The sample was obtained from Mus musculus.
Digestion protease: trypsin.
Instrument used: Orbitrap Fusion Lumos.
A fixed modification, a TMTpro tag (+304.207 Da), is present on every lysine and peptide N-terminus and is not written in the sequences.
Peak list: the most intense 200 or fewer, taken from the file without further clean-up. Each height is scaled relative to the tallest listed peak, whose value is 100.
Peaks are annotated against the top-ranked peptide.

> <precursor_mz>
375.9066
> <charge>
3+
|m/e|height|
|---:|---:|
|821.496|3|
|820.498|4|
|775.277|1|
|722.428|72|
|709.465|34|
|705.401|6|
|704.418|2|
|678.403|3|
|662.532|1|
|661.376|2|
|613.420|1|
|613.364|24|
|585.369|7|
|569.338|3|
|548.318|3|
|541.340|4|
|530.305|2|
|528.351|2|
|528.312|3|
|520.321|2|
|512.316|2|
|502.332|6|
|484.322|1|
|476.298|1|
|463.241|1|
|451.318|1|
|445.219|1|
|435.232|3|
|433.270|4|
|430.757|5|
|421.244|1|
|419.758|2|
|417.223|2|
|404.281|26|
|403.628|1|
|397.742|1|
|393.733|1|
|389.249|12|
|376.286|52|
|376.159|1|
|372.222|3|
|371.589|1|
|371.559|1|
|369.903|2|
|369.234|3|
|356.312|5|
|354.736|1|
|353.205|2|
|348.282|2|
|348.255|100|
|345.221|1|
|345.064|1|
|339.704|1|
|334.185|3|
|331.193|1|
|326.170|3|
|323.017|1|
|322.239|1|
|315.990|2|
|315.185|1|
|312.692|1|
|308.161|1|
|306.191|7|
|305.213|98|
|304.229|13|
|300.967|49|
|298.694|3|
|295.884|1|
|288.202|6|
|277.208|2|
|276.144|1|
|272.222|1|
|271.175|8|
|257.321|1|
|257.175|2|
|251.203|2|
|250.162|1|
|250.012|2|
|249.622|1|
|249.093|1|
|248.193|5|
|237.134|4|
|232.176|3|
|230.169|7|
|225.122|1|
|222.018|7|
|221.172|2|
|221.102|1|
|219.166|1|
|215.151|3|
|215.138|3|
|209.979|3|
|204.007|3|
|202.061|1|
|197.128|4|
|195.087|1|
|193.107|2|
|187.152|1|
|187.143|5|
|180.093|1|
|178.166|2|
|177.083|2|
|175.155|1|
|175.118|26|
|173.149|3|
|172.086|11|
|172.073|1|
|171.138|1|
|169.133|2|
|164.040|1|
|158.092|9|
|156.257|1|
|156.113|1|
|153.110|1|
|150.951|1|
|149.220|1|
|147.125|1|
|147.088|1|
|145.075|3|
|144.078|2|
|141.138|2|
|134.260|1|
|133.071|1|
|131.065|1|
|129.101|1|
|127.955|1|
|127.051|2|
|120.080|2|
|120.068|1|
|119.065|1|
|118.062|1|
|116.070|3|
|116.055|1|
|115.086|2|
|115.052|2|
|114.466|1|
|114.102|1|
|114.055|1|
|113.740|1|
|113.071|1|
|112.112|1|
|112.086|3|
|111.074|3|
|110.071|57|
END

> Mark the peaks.
110.071: immonium H, 111.074: immonium H 13C, 112.086: immonium R-17, 158.092: y(1)-17, 175.118: y(1), 271.175: b(2)^2+, 288.202: y(2), 305.213: whole tag, 312.692: b(3)^2+, 334.185: internal HT[Dehydrated]L, 353.205: y(6)-17^2+, 369.234: b(4)^2+, 369.903: precursor-18^3+, 372.222: y(3)-17, 389.249: y(3), 404.281: b(1), 419.758: b(5)^2+, 435.232: internal HT[Dehydrated]LT, 476.298: b(6)^2+, 484.322: y(4)-18, 502.332: y(4), 541.340: b(2), 585.369: y(5), 704.418: y(6)-18, 705.401: y(6)-17, 722.428: y(6), 820.498: b(5)-18, 821.496: b(5)-18 13C

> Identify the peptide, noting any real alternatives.
1) VHT[Dehydrated]LTLR, 90%